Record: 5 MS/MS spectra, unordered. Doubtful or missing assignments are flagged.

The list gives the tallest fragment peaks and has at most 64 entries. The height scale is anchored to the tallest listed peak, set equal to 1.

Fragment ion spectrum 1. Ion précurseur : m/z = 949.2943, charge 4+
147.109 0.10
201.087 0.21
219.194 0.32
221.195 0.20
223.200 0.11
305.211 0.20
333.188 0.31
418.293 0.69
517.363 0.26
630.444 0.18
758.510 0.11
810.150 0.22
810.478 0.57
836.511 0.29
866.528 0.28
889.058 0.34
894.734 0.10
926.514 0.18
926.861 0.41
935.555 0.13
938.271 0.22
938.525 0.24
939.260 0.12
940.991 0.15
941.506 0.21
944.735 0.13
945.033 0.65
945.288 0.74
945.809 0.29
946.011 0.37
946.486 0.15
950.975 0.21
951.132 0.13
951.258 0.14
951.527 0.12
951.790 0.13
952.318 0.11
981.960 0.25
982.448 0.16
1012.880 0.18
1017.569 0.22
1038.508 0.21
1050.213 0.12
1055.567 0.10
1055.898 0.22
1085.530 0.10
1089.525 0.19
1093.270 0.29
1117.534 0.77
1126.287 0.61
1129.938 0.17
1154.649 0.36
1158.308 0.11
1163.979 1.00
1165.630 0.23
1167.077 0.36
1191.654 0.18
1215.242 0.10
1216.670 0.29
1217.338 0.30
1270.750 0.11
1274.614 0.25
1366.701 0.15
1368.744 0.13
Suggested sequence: (itraq8)-IVLQGSDFSDNK(itraq8)NLQNLLILTAIRADASR, probability 65%
Identified fragments:
333.19: y3
810.15: y19³⁺
926.51: y22³⁺
1012.88: y25³⁺
1055.57: y26³⁺
1093.27: y27³⁺
1126.29: y28³⁺
418.29: b1
517.36: b2
630.44: b3
758.51: b4
1017.57: b7
1366.70: b10
1191.65: b16²⁺
1154.65: b26³⁺
945.03: parent-NH3⁴⁺
305.21: whole tag
810.48: y19³⁺ 13C
945.29: parent-NH3⁴⁺ 13C
1055.90: y26³⁺ 13C

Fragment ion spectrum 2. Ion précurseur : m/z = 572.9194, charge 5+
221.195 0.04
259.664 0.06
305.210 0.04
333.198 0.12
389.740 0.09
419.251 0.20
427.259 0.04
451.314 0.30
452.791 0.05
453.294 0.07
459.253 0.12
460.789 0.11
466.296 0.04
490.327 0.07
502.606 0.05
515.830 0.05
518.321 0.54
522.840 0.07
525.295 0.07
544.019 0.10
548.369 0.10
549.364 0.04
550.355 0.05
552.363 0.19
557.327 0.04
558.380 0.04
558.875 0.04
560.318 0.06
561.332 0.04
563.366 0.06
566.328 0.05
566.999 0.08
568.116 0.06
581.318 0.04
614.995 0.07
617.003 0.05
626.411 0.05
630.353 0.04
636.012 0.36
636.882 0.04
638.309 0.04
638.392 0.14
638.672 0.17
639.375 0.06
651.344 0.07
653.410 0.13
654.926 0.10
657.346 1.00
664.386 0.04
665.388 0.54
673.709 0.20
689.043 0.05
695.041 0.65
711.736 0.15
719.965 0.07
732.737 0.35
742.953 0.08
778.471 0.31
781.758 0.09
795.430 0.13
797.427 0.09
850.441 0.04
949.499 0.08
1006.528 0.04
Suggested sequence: (itraq8)-NVFIIGATNRPDIIDTALM(ox)RPGR, probability 90%
Theoretical neutral mass: 2859.5696 Da; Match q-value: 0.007; Order taken from the database: G6-D15, T16-R23
Identified fragments:
459.25: y8²⁺
657.35: y18³⁺
695.04: y19³⁺
732.74: y20³⁺
781.76: y21³⁺
419.25: b1
518.32: b2
665.39: b3
778.47: b4
490.33: a2
305.21: whole tag

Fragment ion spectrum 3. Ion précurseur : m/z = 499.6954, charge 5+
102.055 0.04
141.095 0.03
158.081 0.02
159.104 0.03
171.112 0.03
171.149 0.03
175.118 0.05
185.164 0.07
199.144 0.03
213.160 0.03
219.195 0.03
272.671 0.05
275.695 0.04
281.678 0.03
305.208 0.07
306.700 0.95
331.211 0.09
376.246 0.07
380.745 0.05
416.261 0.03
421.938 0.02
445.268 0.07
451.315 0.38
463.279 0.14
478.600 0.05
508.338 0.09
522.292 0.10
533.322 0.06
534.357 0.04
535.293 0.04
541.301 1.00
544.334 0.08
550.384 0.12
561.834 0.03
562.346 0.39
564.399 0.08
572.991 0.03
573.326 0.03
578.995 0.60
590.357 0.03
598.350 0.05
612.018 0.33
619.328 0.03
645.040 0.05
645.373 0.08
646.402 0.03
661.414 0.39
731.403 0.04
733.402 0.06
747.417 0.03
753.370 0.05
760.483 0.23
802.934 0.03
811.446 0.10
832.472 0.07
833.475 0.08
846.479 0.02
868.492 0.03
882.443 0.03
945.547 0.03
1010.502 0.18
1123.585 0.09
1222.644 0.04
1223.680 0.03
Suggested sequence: (itraq8)-ASVVVIGATNRPNAIDPALRR, probability 99%
Theoretical neutral mass: 2493.4446 Da; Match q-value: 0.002; Order taken from the database: T9-D16, P17-R20
Identified fragments:
175.12: y1
306.70: y5²⁺
747.42: y13²⁺
522.29: y14³⁺
811.45: y15²⁺
541.30: y15³⁺
579.00: y16³⁺
612.02: y17³⁺
645.04: y18³⁺
376.25: b1
463.28: b2
562.35: b3
661.41: b4
760.48: b5
802.93: y15-NH3²⁺
445.27: b2-H2O
544.33: b3-H2O
534.36: a3
171.11: int. IG
171.15: int. VV-CO
185.16: int. VI-CO
199.14: int. VV
213.16: int. VI
645.37: y18³⁺ 13C

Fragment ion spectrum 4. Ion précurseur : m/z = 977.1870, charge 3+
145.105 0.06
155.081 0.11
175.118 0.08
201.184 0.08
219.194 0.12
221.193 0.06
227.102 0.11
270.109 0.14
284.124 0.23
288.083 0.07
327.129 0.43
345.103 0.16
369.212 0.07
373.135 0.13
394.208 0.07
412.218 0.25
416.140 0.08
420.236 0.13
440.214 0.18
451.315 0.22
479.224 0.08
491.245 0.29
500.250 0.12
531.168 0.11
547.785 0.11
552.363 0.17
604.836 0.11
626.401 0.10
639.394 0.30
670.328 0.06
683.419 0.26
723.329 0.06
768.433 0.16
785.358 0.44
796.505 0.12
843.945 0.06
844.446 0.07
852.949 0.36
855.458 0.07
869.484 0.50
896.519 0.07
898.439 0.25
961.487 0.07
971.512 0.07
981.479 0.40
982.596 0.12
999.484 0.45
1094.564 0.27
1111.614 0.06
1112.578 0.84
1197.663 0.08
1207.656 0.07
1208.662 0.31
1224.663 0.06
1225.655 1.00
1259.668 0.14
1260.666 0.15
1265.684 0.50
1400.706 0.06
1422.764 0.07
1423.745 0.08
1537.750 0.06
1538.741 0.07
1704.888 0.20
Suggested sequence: (itraq8)-DSYDITLLPGDGIGPEITESTK(itraq8), probability 99%
Theoretical neutral mass: 2928.5429 Da; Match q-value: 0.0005; Order taken from the database: S2-Y3, P9-I13, E16-I17
Identified fragments:
451.32: y1
552.36: y2
639.39: y3
768.43: y4
869.48: y5
1111.61: y7
1208.66: y8
604.84: y8²⁺
1265.68: y9
1704.89: y14
852.95: y14²⁺
420.24: b1
670.33: b3
785.36: b4
898.44: b5
999.48: b6
1112.58: b7
1225.66: b8
843.95: y14-H2O²⁺
981.48: b6-H2O
1094.56: b7-H2O
1207.66: b8-H2O
1197.66: a8
971.51: parent-NH3³⁺
155.08: int. PG
227.10: int. PE
270.11: int. PGD
284.12: int. GPE
327.13: int. PGDG
440.21: int. PGDGI
844.45: y14-H2O²⁺ 13C

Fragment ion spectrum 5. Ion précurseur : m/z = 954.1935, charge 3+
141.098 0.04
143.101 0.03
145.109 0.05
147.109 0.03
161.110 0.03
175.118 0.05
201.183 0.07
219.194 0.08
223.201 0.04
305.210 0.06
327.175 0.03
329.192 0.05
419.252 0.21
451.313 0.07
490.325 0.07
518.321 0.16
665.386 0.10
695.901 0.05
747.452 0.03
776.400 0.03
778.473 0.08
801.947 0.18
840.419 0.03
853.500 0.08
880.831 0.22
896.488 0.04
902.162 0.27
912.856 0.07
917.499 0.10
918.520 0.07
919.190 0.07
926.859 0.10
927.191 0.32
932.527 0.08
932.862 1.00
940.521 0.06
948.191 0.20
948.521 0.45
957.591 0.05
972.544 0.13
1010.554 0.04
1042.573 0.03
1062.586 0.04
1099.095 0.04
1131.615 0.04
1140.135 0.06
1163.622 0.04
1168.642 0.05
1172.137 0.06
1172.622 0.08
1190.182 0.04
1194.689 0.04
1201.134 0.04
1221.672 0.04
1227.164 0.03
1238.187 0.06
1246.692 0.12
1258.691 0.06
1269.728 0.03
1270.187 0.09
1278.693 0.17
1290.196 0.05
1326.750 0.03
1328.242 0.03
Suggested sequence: (itraq8)-NVFIIGATNRPDIIDTALM(ox)RPGR, probability 90%
Theoretical neutral mass: 2859.5696 Da; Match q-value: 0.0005; Order taken from the database: I5-R10, P11-D12, I13-D15, T16-R20, P21-G22
Identified fragments:
175.12: y1
329.19: y3
917.50: y8
1258.69: y11
1172.14: y21²⁺
1221.67: y22²⁺
419.25: b1
518.32: b2
665.39: b3
778.47: b4
695.90: b10²⁺
801.95: b12²⁺
972.54: b15²⁺
853.50: y8-CH4SO
1194.69: y11-CH4SO
1140.14: y21-CH4SO²⁺
1163.62: y21-NH3²⁺
490.33: a2
932.86: parent-CH4SO³⁺
948.19: parent-H2O³⁺
948.52: parent-NH3³⁺
305.21: whole tag

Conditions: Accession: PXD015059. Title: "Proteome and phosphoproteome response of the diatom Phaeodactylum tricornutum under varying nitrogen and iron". This one is from Phaeodactylum tricornutum. Cleavage enzyme: trypsin. Acquired on LTQ Orbitrap Velos.